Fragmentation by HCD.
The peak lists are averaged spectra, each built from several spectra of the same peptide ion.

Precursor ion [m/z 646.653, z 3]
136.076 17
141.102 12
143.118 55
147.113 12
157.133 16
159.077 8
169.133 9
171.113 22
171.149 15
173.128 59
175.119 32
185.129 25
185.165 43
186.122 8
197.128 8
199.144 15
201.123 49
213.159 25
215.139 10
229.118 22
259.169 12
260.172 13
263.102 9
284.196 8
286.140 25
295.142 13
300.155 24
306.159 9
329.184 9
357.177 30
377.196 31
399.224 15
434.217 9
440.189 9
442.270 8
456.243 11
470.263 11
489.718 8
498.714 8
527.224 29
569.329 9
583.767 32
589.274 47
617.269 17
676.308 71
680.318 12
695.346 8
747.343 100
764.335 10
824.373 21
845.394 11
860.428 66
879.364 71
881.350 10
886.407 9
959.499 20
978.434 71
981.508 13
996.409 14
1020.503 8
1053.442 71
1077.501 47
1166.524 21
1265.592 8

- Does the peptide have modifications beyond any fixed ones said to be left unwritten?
  Yes, it has trimethylation on K1 and oxidation on M4.

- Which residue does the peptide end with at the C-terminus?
  Residue: arginine (R).

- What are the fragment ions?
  {"747.343": "y7+", "676.308": "y6+", "860.428": "y8+", "589.274": "y5+", "175.119": "y1+", "377.196": "y3+", "286.140": "y5-H2O++", "959.499": "y9+", "295.142": "y5++", "306.159": "y2+", "284.196": "int. VIA"}

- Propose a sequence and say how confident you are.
  K[+42.0470]GEM[+15.9949]NFDVVIASPDAMR (prob. 0.99)

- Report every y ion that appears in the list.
  y1, y2, y3, y5, y6, y7, y8 and y9.